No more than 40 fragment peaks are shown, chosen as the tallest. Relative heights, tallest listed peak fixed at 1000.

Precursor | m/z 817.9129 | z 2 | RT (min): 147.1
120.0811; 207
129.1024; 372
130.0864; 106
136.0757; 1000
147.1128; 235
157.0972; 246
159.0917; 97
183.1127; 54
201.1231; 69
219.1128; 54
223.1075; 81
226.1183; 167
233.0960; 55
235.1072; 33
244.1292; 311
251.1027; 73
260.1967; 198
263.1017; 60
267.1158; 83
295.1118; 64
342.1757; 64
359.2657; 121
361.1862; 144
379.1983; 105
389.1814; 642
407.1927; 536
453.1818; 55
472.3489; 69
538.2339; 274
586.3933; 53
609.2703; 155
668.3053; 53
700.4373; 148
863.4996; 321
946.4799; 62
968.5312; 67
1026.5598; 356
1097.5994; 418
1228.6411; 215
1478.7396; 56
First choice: (carb)-LSYMAYYNNLVLK
Confidence: fairly high, 90%
Next best: nothing close
Elemental formula: C76H115N17O21S
Calculated monoisotopic mass: 1633.8174 Da
Mass error: -3.8 ppm
Matched intensity: 88%
Species: Nematostella vectensis
Labelled peaks: [(147.1128, "y1 +K"), (260.1967, "y2 +L"), (359.2657, "y3 +V"), (472.3489, "y4 +L"), (586.3933, "y5 +N"), (700.4373, "y6 +N"), (863.4996, "y7 +Y"), (1026.5598, "y8 +Y"), (1097.5994, "y9 +A"), (1228.6411, "y10 +M"), (1478.7396, "y12 +SY"), (157.0972, "b1 +(carb)-L"), (244.1292, "b2 +S"), (407.1927, "b3 +Y"), (538.2339, "b4 +M"), (609.2703, "b5 +A"), (130.0864, "y1-NH3"), (226.1183, "b2-H2O"), (389.1814, "b3-H2O"), (129.1024, "a1"), (379.1983, "a3"), (223.1075, "int. SY-CO"), (235.1072, "int. AY"), (251.1027, "int. SY"), (267.1158, "int. YM-CO"), (295.1118, "int. YM"), (342.1757, "int. NNL"), (453.1818, "int. SYMA"), (136.0757, "immonium Y")]

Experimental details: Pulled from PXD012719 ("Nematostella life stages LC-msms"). The specimen is from Nematostella vectensis. Digested with trypsin. Measured on Q Exactive (HCD).